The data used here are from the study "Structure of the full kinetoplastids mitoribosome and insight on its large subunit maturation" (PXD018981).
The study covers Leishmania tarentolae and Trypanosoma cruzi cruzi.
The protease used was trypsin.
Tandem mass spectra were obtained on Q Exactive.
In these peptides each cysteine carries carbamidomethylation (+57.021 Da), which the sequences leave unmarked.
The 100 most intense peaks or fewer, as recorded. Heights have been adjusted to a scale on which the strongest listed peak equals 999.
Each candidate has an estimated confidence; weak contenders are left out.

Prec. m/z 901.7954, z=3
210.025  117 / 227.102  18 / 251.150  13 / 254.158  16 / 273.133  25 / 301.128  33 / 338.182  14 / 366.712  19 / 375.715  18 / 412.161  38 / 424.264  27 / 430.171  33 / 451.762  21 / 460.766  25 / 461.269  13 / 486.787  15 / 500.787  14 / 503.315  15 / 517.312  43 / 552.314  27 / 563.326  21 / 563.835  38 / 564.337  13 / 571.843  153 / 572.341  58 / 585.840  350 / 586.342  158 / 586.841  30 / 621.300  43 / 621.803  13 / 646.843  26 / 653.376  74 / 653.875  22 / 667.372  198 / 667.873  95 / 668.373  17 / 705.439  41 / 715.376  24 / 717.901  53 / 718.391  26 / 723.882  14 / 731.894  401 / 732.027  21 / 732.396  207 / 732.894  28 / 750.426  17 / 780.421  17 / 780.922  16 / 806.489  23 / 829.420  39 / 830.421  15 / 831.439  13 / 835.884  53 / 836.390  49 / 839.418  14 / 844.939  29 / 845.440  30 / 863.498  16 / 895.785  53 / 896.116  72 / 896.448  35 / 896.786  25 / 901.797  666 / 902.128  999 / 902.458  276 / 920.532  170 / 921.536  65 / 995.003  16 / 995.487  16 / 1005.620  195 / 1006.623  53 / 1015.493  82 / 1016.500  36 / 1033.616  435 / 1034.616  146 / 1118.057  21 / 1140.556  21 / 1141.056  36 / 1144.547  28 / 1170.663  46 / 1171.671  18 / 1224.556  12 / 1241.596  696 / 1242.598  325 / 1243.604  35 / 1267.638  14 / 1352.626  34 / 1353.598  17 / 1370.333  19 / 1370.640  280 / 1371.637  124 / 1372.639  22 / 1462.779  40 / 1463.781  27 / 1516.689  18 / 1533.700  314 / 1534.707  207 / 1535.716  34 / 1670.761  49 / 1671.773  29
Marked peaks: y2 +YR (338.18), y4 +TL (552.31), y5 +Y (715.38), y6 +N (829.42), y7 +W (1015.49), y8 +E (1144.55), y9 +P (1241.60), y9++ (621.30), y10 +E (1370.64), y11 +Y (1533.70), y12 +H (1670.76), y12++ (835.88), y18++ (1140.56), b4 (424.26), b7 +PAI (705.44), b8 +T (806.49), b9 +N (920.53), b9++ (460.77), b10 +L (1033.62), b10++ (517.31), b11 +H (1170.66), b11++ (585.84), b12++ +Y (667.37), b13 +E (1462.78), b13++ (731.89), b14++ +P (780.42), b15++ +E (844.94), b17++ +WN (995.00), y9-NH3 (1224.56), y10-H2O (1352.63), y10-NH3 (1353.60), b9-H2O++ (451.76), b19-H2O++ (1118.06), a10 (1005.62), precursor-H2O+++ (895.79), precursor+++ (901.80), int(EP) (227.10), int(LH) (251.15), int(PR) (254.16), int(HY-CO) (273.13), int(HY) (301.13), int(HYE-H2O) (412.16), int(HYE) (430.17), b9++ M+1 (461.27), b11++ M+1 (586.34), b11++ M+2 (586.84), y9++ M+1 (621.80), b12++ M+1 (667.87), b12++ M+2 (668.37), b13++ M+1 (732.40), b13++ M+2 (732.89), b14++ M+1 (780.92), y6 M+1 (830.42), y12++ M+1 (836.39), b15++ M+1 (845.44), precursor-H2O+++ M+1 (896.12), precursor-H2O+++ M+2 (896.45), precursor-H2O+++ M+3 (896.79), precursor+++ M+1 (902.13), precursor+++ M+2 (902.46), b9 M+1 (921.54), a10 M+1 (1006.62), y7 M+1 (1016.50), b10 M+1 (1034.62), y18++ M+1 (1141.06), b11 M+1 (1171.67), y9 M+1 (1242.60), y9 M+2 (1243.60), y10 M+1 (1371.64), y10 M+2 (1372.64), b13 M+1 (1463.78), y11 M+1 (1534.71), y11 M+2 (1535.72), y12 M+1 (1671.77)
Interpretation: GIPRPAITNLHYEPEWNYTLYR - 0.99
Mods: none | Theoretical neutral mass: 2702.3605 Da | Cleavages seen: 14 of 21 | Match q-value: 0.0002 | Stretches of unproven order: G1-R4, P5-I7, T19-L20, Y21-R22